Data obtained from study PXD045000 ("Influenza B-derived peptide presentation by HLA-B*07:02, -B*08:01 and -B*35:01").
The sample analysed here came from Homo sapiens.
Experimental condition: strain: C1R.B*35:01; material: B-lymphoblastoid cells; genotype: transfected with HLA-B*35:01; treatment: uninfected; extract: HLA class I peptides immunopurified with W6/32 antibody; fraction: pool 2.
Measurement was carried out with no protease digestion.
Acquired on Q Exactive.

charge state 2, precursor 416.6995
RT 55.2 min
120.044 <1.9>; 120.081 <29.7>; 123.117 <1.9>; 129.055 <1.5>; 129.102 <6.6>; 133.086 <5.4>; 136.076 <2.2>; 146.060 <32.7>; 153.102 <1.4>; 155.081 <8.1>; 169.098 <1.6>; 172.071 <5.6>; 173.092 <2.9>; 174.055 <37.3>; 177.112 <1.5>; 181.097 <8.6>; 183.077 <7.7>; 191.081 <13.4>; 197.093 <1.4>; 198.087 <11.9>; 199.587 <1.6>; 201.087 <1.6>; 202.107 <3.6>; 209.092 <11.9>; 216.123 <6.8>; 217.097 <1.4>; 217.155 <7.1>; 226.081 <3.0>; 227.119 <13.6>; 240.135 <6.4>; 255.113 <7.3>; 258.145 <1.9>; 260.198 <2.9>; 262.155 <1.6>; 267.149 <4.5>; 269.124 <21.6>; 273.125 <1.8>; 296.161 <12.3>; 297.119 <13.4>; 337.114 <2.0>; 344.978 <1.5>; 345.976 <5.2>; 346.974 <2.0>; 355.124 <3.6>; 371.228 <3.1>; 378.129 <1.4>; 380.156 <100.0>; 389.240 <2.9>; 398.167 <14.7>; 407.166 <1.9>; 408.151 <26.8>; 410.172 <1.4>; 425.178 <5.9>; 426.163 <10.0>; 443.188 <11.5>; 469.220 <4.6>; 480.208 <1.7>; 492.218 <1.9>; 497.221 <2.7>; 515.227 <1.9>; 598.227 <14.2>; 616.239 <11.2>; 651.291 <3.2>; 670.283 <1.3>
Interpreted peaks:
ion	m/z
y2	217.16
b2	155.08
b3	269.12
b4	398.17
b6	616.24
y4-CH4SO	371.23
b4-H2O	380.16
b6-H2O	598.23
Best candidate: GPNEAM(+15.99)VV, 90%
Modifications: oxidation on M6
Formula: C34H57N9O13S
Bond coverage: 4 of 7
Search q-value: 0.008
Organism: Homo sapiens
Observed mass: 831.384 Da
Order not shown by the fragments: G1-P2, A5-M6